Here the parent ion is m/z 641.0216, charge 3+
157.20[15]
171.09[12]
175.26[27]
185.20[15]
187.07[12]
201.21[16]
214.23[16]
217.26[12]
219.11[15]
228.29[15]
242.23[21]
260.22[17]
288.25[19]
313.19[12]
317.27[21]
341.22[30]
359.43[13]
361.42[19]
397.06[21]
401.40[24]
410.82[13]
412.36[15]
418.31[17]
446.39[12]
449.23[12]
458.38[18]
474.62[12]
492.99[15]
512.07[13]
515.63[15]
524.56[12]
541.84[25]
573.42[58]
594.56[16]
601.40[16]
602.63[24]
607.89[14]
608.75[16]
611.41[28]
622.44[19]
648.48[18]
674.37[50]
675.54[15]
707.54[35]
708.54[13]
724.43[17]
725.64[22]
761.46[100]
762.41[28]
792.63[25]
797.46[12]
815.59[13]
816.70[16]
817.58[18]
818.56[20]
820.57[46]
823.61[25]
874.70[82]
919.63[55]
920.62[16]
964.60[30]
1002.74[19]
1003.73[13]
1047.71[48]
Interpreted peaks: 761.46 -> y7, 874.70 -> y8, 573.42 -> y5, 919.63 -> b8, 674.37 -> y6, 1047.71 -> b9, 820.57 -> b7, 707.54 -> b6, 762.41 -> y7 isotope, 175.26 -> y1, 401.40 -> y3, 288.25 -> y2, 1002.74 -> y9, 817.58 -> b15++, 920.62 -> b8 isotope, 675.54 -> y6 isotope, 185.20 -> b2, 607.89 -> y11++, 1003.73 -> y9 isotope, 410.82 -> b7++, 708.54 -> b6 isotope, 524.56 -> b9++
Best hit: LAQEHQLVQLSTGDILR (0.99)
Theoretical neutral mass: 1920.0429 Da
Precursor mass error: +0.1 ppm
Intensity explained: 49%
Bonds covered: 11 of 16
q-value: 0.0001
Taxon: Deinococcus radiodurans

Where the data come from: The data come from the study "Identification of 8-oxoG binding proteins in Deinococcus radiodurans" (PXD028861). Sample: Deinococcus radiodurans R1 = ATCC 13939 = DSM 20539. Conditions of this sample: strain: R1 (ATCC 13939); material: whole-cell lysate; genotype: wild type; treatment: 8-oxoG-modified RNA bait; medium: TGY; time: harvested at OD600 0.8; extract: RNA affinity pull-down eluate. Protein cleavage by trypsin. The experiment used HCD for fragmentation. Low-resolution MS/MS; allow 0.5 m/z on fragment masses.